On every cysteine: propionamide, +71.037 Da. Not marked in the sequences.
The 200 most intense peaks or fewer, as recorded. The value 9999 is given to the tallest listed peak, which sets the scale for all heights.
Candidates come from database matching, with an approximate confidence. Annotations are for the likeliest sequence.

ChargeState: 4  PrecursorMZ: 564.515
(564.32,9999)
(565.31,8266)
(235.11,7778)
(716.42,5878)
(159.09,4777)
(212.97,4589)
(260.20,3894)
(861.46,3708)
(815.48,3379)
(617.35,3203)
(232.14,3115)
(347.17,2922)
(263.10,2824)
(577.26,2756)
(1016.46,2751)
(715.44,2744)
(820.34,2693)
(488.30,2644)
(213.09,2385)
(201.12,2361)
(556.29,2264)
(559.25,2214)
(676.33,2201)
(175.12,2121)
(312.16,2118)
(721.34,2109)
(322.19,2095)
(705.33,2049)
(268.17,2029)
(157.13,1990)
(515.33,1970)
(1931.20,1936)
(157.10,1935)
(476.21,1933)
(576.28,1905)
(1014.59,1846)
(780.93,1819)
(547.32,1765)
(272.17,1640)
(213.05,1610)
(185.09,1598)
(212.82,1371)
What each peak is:
y2: 260.20
y4: 488.30
y5: 617.35
y6: 716.42
y7: 815.48
y9: 1014.59
b2: 263.10
a2: 235.11
internal PDFAQ: 559.25
Candidates, best first: {"DFSDSSQDPDFAQVVELDLK": "fairly high, 90%"}
Modified residues: none
Elemental formula: C98H147N23O38
Calculated mass: 2254.0277 Da
Intensity explained: 27%
Bond coverage: 7 of 19
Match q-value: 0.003
Protein match: Cytoplasmic aconitate hydratase (ACO1, Q0VCU1)
Protein positions: 345-364
Protein's organism: Bos taurus

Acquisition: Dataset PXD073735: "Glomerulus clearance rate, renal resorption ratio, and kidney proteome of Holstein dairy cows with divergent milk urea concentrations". In terms of species, the sample is from Bos taurus. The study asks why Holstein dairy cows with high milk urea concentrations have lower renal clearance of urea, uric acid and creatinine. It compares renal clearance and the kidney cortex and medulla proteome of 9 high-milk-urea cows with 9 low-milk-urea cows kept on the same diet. Sample details: strain: German Holstein; material: kidney cortex and medulla; medium: total mixed ration, 15% crude protein. Enzymatic digestion was performed using trypsin. Instrument = Q Exactive HF.